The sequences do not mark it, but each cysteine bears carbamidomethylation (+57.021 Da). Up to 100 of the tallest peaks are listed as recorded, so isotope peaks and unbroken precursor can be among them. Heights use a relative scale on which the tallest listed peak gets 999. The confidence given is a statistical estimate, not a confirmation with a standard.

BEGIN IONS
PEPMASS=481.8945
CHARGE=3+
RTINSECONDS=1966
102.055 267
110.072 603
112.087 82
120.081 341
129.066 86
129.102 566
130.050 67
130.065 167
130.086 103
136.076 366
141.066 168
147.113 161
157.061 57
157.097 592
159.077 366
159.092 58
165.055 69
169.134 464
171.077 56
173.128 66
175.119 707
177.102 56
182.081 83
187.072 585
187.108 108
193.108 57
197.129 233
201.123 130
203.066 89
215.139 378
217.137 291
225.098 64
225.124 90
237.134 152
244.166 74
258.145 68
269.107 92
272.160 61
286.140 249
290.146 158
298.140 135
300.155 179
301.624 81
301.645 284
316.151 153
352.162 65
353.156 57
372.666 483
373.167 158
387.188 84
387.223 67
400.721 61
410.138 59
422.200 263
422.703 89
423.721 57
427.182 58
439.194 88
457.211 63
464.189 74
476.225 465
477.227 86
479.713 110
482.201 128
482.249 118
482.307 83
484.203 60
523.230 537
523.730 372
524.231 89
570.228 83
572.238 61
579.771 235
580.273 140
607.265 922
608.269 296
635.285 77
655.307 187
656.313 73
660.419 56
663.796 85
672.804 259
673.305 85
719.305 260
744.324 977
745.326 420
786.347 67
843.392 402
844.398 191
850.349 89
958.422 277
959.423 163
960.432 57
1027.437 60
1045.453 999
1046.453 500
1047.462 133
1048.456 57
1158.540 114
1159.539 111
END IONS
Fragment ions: 1045.453: y8, 744.324: y5, 607.265: y4, 175.119: y1, 110.072: imm H, 157.097: b2, 187.072: internal GE, 129.102: a2, 523.230: y8^2, 1046.453: y8 iso1, 372.666: y5^2, 476.225: y3, 745.326: y5 iso1, 843.392: y6, 523.730: y8^2 iso1, 159.077: internal GE-28, 608.269: y4 iso1, 958.422: y7, 102.055: imm E, 422.200: y6^2, 672.804: y11^2, 286.140: b3, 579.771: y9^2, 844.398: y6 iso1, 300.155: internal GEI, 959.423: y7 iso1, 373.167: y5^2 iso1, 290.146: y2, 316.151: internal ISD, 237.134: internal VH, 580.273: y9^2 iso1, 298.140: internal ISD-18, 1047.462: y8 iso2, 201.123: internal IS, 1158.540: y9, 1159.539: y9 iso1, 479.713: y7^2, 269.107: internal HM, 203.066: internal SD, 422.703: y6^2 iso1, 524.231: y8^2 iso2, 439.194: internal SDVH, 477.227: y3 iso1, 663.796: y11-18^2, 673.305: y11^2 iso1, 387.188: internal GEIS, 112.087: imm R-17, 635.285: b11^2, 258.145: a3, 173.128: internal IS-28, 352.162: internal DVH, 1027.437: y8-18, 159.092: imm W, 960.432: y7 iso2
Rank 1: VGEISDVHMWDR (near certain, 99%)
Modified residues: none | Monoisotopic mass: 1442.6612 Da | Explained intensity: 72% | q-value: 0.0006 | Precursor neutral mass: 1442.662 Da | Cleavage: one end was not made by the enzyme | Order not fixed by the main ion series: none

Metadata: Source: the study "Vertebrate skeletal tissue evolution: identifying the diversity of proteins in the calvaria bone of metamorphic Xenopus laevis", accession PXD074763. The sample was sourced from Xenopus laevis. Sample conditions: material: calvaria bone (frontoparietal); time: stage NF60 (metamorphic tadpole). Enzyme used for proteolysis: trypsin. How were the spectra acquired? On Q Exactive HF-X, using HCD.